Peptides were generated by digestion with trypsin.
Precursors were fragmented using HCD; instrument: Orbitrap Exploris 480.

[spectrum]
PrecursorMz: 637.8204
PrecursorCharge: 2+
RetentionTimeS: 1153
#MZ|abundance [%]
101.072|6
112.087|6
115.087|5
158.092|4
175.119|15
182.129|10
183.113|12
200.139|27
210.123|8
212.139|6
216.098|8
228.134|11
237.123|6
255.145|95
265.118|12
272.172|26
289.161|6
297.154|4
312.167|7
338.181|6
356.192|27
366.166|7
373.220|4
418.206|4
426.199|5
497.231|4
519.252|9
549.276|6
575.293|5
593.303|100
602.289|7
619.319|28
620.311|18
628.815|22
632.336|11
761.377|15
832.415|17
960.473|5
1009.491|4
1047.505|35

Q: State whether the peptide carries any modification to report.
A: No modifications to list.

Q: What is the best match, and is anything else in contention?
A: QVSQAELTENR (99%)

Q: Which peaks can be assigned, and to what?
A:
a1	101.07
imm R-17	112.09
y1-17	158.09
y1	175.12
a2	200.14
b2-18	210.12
b2	228.13
y2	289.16
b3-18	297.15
y3	418.21
b4-17	426.20
b5-17	497.23
y4	519.25
p-18(2+)	628.82
y5	632.34
y6	761.38
y7	832.42
y8	960.47
y9	1047.51

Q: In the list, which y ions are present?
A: y1, y2, y3, y4, y5, y6, y7, y8 and y9.

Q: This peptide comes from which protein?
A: Peptidoglycan-binding domain 1 protein (Pden_4743, A1BBB0), residues 378 to 388.

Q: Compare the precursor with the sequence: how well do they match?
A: The calculated m/z comes out at 637.8204, for an error of 0.0 ppm.